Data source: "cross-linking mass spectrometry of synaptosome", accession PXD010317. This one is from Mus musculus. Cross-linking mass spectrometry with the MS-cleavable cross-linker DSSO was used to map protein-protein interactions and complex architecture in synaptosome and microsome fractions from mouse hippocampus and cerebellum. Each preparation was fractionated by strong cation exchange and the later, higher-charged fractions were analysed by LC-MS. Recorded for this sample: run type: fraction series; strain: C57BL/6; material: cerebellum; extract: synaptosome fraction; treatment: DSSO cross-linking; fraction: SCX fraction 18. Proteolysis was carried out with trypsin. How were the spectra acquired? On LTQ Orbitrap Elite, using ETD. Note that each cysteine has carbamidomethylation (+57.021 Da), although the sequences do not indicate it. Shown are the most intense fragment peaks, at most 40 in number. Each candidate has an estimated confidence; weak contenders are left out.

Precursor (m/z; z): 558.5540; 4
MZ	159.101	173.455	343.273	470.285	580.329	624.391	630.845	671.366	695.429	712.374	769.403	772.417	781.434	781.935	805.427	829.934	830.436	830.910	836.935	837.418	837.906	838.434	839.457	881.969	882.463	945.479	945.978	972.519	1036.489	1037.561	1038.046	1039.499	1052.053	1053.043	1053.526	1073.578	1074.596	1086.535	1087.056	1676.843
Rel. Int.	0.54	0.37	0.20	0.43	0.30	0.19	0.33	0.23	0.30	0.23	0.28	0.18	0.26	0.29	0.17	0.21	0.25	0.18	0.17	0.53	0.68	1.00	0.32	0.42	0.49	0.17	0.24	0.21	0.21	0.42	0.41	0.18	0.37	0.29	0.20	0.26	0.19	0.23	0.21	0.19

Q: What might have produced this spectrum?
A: LLVSHGANVNHTTVTNSTPLR
Certainty: 99%

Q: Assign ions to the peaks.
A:
159.101 → z1
343.273 → c3
470.285 → z4
580.329 → c11^2+
624.391 → c6
630.845 → c12^2+
671.366 → z6
695.429 → c7
712.374 → z13^2+
769.403 → z14^2+
772.417 → z7
781.434 → c15^2+
781.935 → c15^2+ iso1
838.434 → c16^2+
881.969 → c17^2+
945.479 → z18^2+
945.978 → z18^2+ iso1
972.519 → z9
1037.561 → c20^2+
1073.578 → z10

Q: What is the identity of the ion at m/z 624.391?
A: The signal at m/z 624.391 corresponds to c6, namely the first 6 residues (LLVSHG), charge 1+.

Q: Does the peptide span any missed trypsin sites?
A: Zero missed sites.